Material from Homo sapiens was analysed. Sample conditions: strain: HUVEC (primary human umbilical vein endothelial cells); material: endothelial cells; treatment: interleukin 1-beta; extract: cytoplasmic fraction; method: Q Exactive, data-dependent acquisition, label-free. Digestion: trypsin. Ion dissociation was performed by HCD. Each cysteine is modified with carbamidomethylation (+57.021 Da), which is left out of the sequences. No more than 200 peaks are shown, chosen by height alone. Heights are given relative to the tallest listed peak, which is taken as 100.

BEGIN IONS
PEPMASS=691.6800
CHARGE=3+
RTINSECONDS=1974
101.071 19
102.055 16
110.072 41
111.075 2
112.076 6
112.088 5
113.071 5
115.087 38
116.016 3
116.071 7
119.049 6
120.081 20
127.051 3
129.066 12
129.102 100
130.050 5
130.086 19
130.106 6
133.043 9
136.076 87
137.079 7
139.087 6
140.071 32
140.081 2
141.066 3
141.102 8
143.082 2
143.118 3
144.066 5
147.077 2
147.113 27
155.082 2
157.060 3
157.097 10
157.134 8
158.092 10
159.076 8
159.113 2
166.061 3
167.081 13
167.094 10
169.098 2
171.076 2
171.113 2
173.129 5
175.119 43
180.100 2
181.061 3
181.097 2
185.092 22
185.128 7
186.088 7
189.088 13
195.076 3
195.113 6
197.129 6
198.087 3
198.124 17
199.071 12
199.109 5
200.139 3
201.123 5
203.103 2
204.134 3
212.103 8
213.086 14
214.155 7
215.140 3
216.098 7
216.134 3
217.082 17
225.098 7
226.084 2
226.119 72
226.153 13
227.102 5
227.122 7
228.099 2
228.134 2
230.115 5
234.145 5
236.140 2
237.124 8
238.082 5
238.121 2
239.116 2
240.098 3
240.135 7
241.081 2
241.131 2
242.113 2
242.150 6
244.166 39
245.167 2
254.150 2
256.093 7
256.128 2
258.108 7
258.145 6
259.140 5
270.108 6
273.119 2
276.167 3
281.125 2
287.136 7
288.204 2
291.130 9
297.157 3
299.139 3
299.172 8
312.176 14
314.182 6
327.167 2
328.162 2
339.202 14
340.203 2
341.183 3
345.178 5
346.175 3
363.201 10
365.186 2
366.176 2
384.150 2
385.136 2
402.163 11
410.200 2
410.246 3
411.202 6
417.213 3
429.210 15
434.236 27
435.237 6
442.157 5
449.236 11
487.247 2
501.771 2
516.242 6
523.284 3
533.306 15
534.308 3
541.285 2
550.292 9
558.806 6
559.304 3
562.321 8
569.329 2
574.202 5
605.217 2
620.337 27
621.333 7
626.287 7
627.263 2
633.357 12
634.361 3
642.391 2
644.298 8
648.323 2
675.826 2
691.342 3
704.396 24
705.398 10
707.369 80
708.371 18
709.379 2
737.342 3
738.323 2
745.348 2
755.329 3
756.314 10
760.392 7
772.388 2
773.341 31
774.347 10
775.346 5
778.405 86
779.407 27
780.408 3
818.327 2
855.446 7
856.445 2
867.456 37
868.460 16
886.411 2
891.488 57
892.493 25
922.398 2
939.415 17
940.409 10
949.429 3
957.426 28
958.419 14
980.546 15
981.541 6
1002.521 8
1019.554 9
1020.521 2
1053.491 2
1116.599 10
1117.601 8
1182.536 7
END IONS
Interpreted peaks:
m/z 175.119: y1
m/z 276.167: y2
m/z 363.201: y3
m/z 434.236: y4
m/z 533.306: y5
m/z 620.337: y6
m/z 707.369: y7
m/z 778.405: y8
m/z 891.488: y9
m/z 1019.554: y10
m/z 1116.599: y11
m/z 558.806: y11^2+
m/z 200.139: b2
m/z 314.182: b3
m/z 429.210: b4
m/z 516.242: b5
m/z 644.298: b6
m/z 773.341: b7
m/z 957.426: b9
m/z 1182.536: b11
m/z 648.323: b12^2+
m/z 158.092: y1-NH3
m/z 259.140: y2-NH3
m/z 346.175: y3-NH3
m/z 417.213: y4-NH3
m/z 760.392: y8-H2O
m/z 1002.521: y10-NH3
m/z 501.771: y10-NH3^2+
m/z 550.292: y11-NH3^2+
m/z 297.157: b3-NH3
m/z 411.202: b4-H2O
m/z 626.287: b6-H2O
m/z 755.329: b7-H2O
m/z 756.314: b7-NH3
m/z 939.415: b9-H2O
m/z 745.348: a7
m/z 240.135: int. SVA-H2O
m/z 258.145: int. SVA
m/z 339.202: int. PQL
m/z 345.178: int. ASSV
m/z 410.200: int. PSPQ
m/z 523.284: int. PSPQL
m/z 101.071: immonium Q
m/z 102.055: immonium E
m/z 112.088: immonium R-NH3
m/z 340.203: int. PQL 13C
m/z 435.237: y4 13C
m/z 534.308: y5 13C
m/z 559.304: y11^2+ 13C
m/z 708.371: y7 13C
m/z 709.379: y7 13C2
m/z 774.347: b7 13C
m/z 775.346: b7 13C2
m/z 779.407: y8 13C
m/z 780.408: y8 13C2
m/z 892.493: y9 13C
m/z 1117.601: y11 13C
Likeliest peptide: KANN[Deamidated]SQEPSPQLASSVASTR
Reliability: 0.85
Not ruled out: KAN[Deamidated]NSQEPSPQLASSVASTR, 0.15
PTMs: deamidation on N4
Formula: C84H141N27O34
Calculated mass: 2072.0134 Da
Precursor error: +2.3 ppm
Share of listed intensity explained: 38%
Observed mass: 2072.018 Da
Stretches of unproven order: K1-A2, P8-S9